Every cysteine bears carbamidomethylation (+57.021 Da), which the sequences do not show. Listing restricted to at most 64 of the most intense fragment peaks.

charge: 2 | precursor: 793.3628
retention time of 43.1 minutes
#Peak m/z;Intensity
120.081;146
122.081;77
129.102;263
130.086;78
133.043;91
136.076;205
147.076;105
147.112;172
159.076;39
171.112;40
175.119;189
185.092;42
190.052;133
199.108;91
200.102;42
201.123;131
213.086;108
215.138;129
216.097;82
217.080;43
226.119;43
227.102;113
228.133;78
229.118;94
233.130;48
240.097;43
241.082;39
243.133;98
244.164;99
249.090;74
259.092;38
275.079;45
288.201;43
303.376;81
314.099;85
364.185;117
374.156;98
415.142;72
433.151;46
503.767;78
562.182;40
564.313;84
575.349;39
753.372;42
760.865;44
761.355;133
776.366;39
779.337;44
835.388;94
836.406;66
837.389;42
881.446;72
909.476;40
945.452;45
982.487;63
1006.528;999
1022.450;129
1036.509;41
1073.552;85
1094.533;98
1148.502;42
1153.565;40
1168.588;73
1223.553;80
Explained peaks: imm. Y = 136.076, y1 = 175.119, y2 = 288.201, b3-H2O = 314.099, internal YSL = 364.185, b4-H2O = 415.142, b4 = 433.151, y9++ = 503.767, b5-H2O = 562.182, y5 = 575.349, precursor-CH4SO++ = 761.355, y8 = 909.476, y9 = 1006.528, y10 = 1153.565
Assignment: DSETM[Oxidation]PGNYSLSIR, fairly confident
Modified residues: oxidation on M5
Molecular formula: C65H104N18O26S
Monoisotopic mass: 1584.7090 Da
Precursor mass error: +1.3 ppm
Backbone bonds with an ion: 6 of 13
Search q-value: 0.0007
Taxon: Stylophora pistillata
Measured neutral mass: 1584.711 Da

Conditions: Source species: Stylophora pistillata. Sample details: material: whole body tissue; treatment: seawater pCO2 ~480 ppm (control); time: 62 days; medium: seawater at 28 C; method: Q Exactive HF, label-free. Proteins were cut into peptides with trypsin. Spectra were acquired by HCD fragmentation.